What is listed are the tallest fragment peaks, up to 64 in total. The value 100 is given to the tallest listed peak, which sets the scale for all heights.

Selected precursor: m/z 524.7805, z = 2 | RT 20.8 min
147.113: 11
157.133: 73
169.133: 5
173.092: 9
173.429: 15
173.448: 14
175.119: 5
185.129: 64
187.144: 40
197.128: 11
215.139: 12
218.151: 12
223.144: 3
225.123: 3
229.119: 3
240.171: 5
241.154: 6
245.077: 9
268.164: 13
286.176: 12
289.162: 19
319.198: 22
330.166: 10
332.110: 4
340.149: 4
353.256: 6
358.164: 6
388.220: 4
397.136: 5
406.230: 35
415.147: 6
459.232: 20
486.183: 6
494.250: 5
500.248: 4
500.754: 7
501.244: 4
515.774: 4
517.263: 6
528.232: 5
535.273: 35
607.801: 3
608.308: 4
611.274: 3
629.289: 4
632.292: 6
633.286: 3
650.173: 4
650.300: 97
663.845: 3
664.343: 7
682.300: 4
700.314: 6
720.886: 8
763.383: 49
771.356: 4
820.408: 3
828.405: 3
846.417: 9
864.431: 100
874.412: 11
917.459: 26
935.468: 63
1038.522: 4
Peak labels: 147.113 (y1), 157.133 (a2), 173.092 (AT internal), 185.129 (b2), 187.144 (TL-CO internal), 197.128 (TL-H2O internal), 215.139 (TL internal), 218.151 (y2), 229.119 (LD internal), 245.077 (DE internal), 268.164 (b3-H2O), 286.176 (b3), 319.198 (y3), 330.166 (TLD internal), 332.110 (DES internal), 340.149 (LDE-H2O internal), 358.164 (LDE internal), 388.220 (y4-H2O), 406.230 (y4), 459.232 (y9-H2O++), 515.774 (parent-H2O++), 517.263 (y5-H2O), 535.273 (y5), 632.292 (y6-H2O), 650.300 (y6), 763.383 (y7), 846.417 (y8-H2O), 864.431 (y8), 917.459 (y9-H2O), 935.468 (y9)
Possible peptides:
* IATLDESTAK (prob. 99%)
Calculated mass: 1047.5448 Da
Bond coverage: 9 of 9
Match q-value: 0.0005
Source protein: ABC-type transport system, ATP-binding protein (CD630_14050, Q18BS1)
Organism: Clostridioides difficile
Observed mass: 1047.546 Da
Order not shown by the fragments: none

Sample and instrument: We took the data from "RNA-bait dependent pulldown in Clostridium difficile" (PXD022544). The sample material stems from Clostridioides difficile 630. Recorded for this sample: strain: 630; material: cell lysate; extract: RNA-bait pull-down eluate (streptavidin beads). Protein digestion was performed with trypsin. Peptides were fragmented with HCD and the spectra were recorded on Orbitrap Fusion.